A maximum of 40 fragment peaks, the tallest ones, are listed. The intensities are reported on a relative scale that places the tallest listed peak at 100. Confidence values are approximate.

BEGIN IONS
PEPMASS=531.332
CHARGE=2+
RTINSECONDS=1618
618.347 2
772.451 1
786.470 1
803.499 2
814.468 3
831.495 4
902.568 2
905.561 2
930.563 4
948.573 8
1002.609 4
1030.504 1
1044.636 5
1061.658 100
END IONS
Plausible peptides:
* RPRPQPVVL	90%
Modified residues: none
Formula: C48H84N16O11
Share of listed intensity explained: 86%
Bond coverage: 3 of 8
From protein: Ras/Rap GTPase-activating protein SynGAP (SYNGAP1, Q96PV0)
Peak assignments:
618.347  b5-NH3+
803.499  a7+
814.468  b7-NH3+
831.495  b7+
902.568  a8+
905.561  y8+
930.563  b8+
1061.658  precursor+

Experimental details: Sample from Homo sapiens. The sample: strain: C1R.B*07:02; material: B-lymphoblastoid cells; genotype: transfected with HLA-B*07:02; treatment: uninfected; extract: HLA class I peptides immunopurified with W6/32 antibody; fraction: pool 5. The peptides under study were measured in the absence of a protease digestion step. Instrument for these spectra: Q Exactive.